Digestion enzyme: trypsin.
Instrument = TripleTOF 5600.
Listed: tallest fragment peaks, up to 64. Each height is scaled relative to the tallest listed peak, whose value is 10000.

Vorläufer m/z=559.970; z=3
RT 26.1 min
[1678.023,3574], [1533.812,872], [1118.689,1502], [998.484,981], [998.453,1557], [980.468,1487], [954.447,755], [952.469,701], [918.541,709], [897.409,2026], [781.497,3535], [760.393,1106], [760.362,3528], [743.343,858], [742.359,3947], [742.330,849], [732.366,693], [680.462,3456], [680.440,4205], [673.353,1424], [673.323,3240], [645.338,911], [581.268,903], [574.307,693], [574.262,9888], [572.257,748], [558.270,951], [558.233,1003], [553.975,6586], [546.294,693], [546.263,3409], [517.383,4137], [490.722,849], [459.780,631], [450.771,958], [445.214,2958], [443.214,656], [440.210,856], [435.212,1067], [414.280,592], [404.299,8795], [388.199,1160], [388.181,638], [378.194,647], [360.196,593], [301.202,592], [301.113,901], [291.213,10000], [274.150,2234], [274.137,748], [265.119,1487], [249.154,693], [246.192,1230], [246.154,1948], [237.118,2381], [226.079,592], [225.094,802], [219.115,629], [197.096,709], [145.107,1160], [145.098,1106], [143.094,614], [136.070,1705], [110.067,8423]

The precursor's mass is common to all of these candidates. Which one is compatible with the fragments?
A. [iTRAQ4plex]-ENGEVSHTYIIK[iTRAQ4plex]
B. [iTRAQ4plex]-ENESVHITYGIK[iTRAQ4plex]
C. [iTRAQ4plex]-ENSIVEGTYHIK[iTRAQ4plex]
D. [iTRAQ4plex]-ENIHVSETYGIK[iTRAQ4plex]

Answer: A
b and y ions that find a matching peak: 16 for A, 4 for B, 4 for C and 4 for D.

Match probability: 0.99
Annotation:
246.154: a1
265.119: TY internal
274.150: b1
291.213: y1
301.113: NGE internal
360.196: a2
388.199: b2
404.299: y2
440.210: b7-H2O²⁺
445.214: b3
450.771: y6-H2O²⁺
459.780: y6²⁺
490.722: b8-H2O²⁺
517.383: y3
546.263: a4
553.975: precursor-H2O³⁺
572.257: b9-H2O²⁺
574.262: b4
581.268: b9²⁺
673.323: b5
680.440: y4
732.366: a6
742.359: b6-H2O
743.343: b6-NH3
760.362: b6
781.497: y5
897.409: b7
918.541: y6
980.468: b8-H2O
998.453: b8